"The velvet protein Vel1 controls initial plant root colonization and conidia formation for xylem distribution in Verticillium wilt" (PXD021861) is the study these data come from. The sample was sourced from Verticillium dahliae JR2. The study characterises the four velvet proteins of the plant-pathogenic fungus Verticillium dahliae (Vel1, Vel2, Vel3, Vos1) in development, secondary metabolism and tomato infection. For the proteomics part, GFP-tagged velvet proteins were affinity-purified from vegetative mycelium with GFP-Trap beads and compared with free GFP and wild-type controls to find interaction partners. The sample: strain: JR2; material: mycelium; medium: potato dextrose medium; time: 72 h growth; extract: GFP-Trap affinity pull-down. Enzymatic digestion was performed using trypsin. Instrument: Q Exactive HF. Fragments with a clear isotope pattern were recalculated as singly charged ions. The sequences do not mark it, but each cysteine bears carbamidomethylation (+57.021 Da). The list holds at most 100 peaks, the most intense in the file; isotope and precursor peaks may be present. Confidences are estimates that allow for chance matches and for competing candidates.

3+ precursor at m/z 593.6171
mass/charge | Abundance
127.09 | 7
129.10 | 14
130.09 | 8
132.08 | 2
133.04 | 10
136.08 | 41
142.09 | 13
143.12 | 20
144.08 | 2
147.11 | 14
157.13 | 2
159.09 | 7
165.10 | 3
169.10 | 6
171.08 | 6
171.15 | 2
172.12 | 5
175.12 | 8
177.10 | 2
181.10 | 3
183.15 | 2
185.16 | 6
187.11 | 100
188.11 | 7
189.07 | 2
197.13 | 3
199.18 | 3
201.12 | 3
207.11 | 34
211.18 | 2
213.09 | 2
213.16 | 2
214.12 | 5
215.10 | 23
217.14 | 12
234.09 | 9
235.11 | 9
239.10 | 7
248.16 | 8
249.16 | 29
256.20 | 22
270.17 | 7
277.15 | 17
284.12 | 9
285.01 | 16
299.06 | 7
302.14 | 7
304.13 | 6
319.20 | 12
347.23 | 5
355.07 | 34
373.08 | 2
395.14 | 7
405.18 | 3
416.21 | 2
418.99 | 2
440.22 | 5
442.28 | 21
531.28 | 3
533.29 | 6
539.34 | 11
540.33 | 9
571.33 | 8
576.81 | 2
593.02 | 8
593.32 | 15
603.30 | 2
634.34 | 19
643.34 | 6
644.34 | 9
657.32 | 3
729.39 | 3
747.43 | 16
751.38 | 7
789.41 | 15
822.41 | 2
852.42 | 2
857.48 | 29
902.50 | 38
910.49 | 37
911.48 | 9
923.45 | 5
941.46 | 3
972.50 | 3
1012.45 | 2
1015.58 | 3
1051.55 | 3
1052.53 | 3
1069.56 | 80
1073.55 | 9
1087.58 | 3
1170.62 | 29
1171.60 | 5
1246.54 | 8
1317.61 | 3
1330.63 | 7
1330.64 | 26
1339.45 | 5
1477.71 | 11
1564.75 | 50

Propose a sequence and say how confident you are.
DVSFCTPDGRLPDATK (prob. 99%)

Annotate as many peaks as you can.
129.10 = y_1-H2O | 130.09 = y_1-NH3 | 133.04 = immonium C(cam) | 147.11 = y_1 | 187.11 = a_2 | 188.11 = a_2 M+1 | 215.10 = b_2 | 248.16 = y_2 | 284.12 = b_3-H2O | 302.14 = b_3 | 319.20 = y_3 | 395.14 = internal SFC | 416.21 = y_4-H2O | 531.28 = y_5 | 576.81 = y_11-H2O^2 | 657.32 = y_12-NH3^2 | 857.48 = y_8 | 1051.55 = y_10-H2O | 1052.53 = y_10-NH3 | 1069.56 = y_10 | 1170.62 = y_11 | 1330.64 = y_12 | 1477.71 = y_13 | 1564.75 = y_14